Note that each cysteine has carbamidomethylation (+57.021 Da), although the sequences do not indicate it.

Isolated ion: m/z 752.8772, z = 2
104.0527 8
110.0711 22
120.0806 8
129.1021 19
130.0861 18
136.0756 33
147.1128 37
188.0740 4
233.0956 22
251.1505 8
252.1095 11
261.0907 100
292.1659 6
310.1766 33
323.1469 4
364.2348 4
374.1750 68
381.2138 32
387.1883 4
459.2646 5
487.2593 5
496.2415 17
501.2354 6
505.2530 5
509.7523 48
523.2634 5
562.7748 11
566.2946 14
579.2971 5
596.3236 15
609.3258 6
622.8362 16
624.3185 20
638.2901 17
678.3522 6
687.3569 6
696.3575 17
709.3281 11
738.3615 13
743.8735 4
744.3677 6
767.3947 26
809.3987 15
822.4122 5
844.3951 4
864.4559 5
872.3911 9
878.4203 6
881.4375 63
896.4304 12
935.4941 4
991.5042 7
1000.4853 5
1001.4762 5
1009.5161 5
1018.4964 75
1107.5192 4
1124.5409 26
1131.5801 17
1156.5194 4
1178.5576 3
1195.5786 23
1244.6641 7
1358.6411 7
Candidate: MELLHNASIDAYK - 0.99
PTMs: none; Precursor error: +0.5 ppm; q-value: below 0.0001; Precursor neutral mass: 1503.740 Da
Matched peaks:
104.0527 8 imm. M
110.0711 22 imm. H
120.0806 8 ?
129.1021 19 y1-H2O
130.0861 18 y1-NH3
136.0756 33 imm. Y
147.1128 37 y1
188.0740 4 ?
233.0956 22 a2
251.1505 8 int. LH
252.1095 11 int. HN
261.0907 100 b2
292.1659 6 y2-H2O
310.1766 33 y2
323.1469 4 int. HNA
364.2348 4 int. LLH
374.1750 68 b3
381.2138 32 y3
387.1883 4 int. ASID
459.2646 5 a4
487.2593 5 b4
496.2415 17 y4
501.2354 6 y9-NH3++
505.2530 5 ?
509.7523 48 y9++
523.2634 5 ?
562.7748 11 b10++
566.2946 14 y10++
579.2971 5 ?
596.3236 15 a5
609.3258 6 y5
622.8362 16 y11++
624.3185 20 b5
638.2901 17 ?
678.3522 6 y6-H2O
687.3569 6 y12++
696.3575 17 y6
709.3281 11 ?
738.3615 13 b6
743.8735 4 p-H2O++
744.3677 6 p-NH3++
767.3947 26 y7
809.3987 15 b7
822.4122 5 ?
844.3951 4 ?
864.4559 5 ?
872.3911 9 ?
878.4203 6 b8-H2O
881.4375 63 y8
896.4304 12 b8
935.4941 4 ?
991.5042 7 b9-H2O
1000.4853 5 y9-H2O
1001.4762 5 y9-NH3
1009.5161 5 b9
1018.4964 75 y9
1107.5192 4 b10-NH3
1124.5409 26 b10
1131.5801 17 y10
1156.5194 4 ?
1178.5576 3 b11-NH3
1195.5786 23 b11
1244.6641 7 y11
1358.6411 7 b12

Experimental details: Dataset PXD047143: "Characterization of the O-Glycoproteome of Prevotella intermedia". Species sampled: Prevotella intermedia ATCC 25611 = DSM 20706. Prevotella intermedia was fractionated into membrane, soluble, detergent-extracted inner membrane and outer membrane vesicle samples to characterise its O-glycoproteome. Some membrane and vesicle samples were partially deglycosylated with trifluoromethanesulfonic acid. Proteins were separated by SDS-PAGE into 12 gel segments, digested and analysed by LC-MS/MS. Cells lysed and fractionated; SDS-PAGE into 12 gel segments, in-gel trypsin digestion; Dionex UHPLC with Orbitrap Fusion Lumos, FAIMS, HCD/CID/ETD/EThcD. The sample: strain: ATCC 25611. Proteins were proteolysed with trypsin. Acquired on Orbitrap Fusion Lumos.